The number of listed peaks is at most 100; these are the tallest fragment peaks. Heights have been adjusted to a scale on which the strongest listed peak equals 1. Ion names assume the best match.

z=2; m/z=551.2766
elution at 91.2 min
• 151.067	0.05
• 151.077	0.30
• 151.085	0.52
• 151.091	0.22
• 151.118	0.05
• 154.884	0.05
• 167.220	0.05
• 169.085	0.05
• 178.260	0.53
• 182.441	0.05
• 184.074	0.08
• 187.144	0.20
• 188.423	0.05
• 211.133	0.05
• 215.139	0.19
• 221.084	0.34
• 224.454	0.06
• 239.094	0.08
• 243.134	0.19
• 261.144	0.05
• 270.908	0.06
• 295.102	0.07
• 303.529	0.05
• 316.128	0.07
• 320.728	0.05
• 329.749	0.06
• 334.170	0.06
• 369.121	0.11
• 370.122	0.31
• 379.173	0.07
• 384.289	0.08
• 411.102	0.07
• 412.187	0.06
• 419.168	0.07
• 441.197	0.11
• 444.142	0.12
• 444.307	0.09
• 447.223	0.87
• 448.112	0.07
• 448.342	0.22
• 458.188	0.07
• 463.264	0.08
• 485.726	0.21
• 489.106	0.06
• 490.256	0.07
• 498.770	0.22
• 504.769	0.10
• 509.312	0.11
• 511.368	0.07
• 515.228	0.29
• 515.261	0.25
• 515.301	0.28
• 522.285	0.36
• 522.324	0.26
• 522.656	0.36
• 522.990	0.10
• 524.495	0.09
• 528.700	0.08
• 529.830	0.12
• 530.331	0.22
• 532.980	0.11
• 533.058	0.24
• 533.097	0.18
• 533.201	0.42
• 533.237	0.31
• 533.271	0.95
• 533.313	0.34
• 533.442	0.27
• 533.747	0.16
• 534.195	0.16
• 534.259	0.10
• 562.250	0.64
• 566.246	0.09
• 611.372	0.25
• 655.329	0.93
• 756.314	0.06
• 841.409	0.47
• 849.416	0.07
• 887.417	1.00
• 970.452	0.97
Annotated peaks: 887.417 y7; 970.452 b8; 655.329 b6; 447.223 y3; 562.250 y4; 841.409 b7; 187.144 a2; 243.134 y2-H2O; 215.139 b2; 441.197 PDLD internal; 756.314 PDLDWE internal; 261.144 y2
Shortlist:
1) TIPDLDWEL (99%)
Modified residues: none
Calculated monoisotopic mass: 1100.5390 Da
Bonds covered: 5 of 8
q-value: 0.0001
Protein match: Kinesin-associated protein 3 (KIFAP3, Q92845)
Protein positions: 532-540
Protein's organism: Homo sapiens
Measured neutral mass: 1100.539 Da
Order not fixed by the main ion series: T1-I2, P3-L5

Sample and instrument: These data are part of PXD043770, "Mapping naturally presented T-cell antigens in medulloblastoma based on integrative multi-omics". The material is from Homo sapiens. Sample details: material: brain tumor tissue; clinical group: medulloblastoma; extract: HLA class I immunoprecipitation (W6/32). These peptides were analyzed without prior protease digestion. The fragmentation method was CID, and the measurements were made on Orbitrap Fusion Lumos.